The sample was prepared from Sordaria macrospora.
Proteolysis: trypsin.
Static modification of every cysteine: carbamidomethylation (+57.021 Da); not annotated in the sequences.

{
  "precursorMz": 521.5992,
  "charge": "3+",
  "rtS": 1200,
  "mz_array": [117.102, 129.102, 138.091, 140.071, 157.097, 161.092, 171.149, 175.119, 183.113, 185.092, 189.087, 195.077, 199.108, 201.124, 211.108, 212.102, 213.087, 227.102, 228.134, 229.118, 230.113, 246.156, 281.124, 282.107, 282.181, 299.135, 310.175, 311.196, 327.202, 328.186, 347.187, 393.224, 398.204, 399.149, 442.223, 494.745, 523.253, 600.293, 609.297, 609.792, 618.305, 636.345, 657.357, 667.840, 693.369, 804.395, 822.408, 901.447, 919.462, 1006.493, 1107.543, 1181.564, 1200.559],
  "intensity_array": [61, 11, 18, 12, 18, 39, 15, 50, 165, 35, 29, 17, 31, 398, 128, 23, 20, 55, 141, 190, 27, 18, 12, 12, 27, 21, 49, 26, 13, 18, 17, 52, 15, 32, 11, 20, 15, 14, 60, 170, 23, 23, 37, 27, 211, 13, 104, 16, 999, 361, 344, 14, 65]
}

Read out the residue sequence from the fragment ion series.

Precursor m/z = 521.5992, charge = 3+, neutral mass = 1561.776 Da.

y ladder (C-terminus first), start = water + proton (19.018):
y1 175.119: +156.101 = R
y2 246.156: +71.037 = A
y3 393.224: +147.068 = F
y5 636.345: +243.121 = a gap consistent with D + K, or R + S
y6 693.369: +57.024 = G
y7 822.408: +129.039 = E
y8 919.462: +97.054 = P
y9 1006.493: +87.031 = S
y10 1107.543: +101.050 = T
Last y -> MH+ (whole peptide): 455.24 = residues left unassigned

Series: b; read from: N-terminus; start: a proton (1.007):
b2 229.118: +228.111 = a gap consistent with D + L/I, or E + V, or M + P
b3 328.186: +99.068 = V

From b 328.186, y 1107.543 and the neutral mass: 128.06 = Q

Result: [228.111 Da]VQTSPEG[243.121 Da]FAR, incomplete where a mass is shown.

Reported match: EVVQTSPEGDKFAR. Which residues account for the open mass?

EV weighs 228.111, for the gap of 228.111.
DK weighs 243.122, for the gap of 243.121.
Calculated mass 1561.774 Da; observed 1561.776 Da.

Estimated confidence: very strong
Peak identities: y1 at 175.119 | y2 at 246.156 | y3 at 393.224 | y5 at 636.345 | y6 at 693.369 | y6++ at 347.187 | y7 at 822.408 | y8 at 919.462 | y9 at 1006.493 | y10 at 1107.543 | y11++ at 618.305 | y12++ at 667.840 | b2 at 229.118 | b3 at 328.186 | y7-H2O at 804.395 | y8-H2O at 901.447 | y9-H2O++ at 494.745 | y11-H2O++ at 609.297 | y11-NH3++ at 609.792 | b2-H2O at 211.108 | b3-H2O at 310.175 | a2 at 201.124 | int SP-CO at 157.097 | int TS-CO at 161.092 | int SP at 185.092 | int TS at 189.087 | int PE-CO at 199.108 | int QT-H2O at 212.102 | int PE at 227.102 | int VQ at 228.134 | int QT at 230.113 | int VVQ at 327.202 | int PEGD at 399.149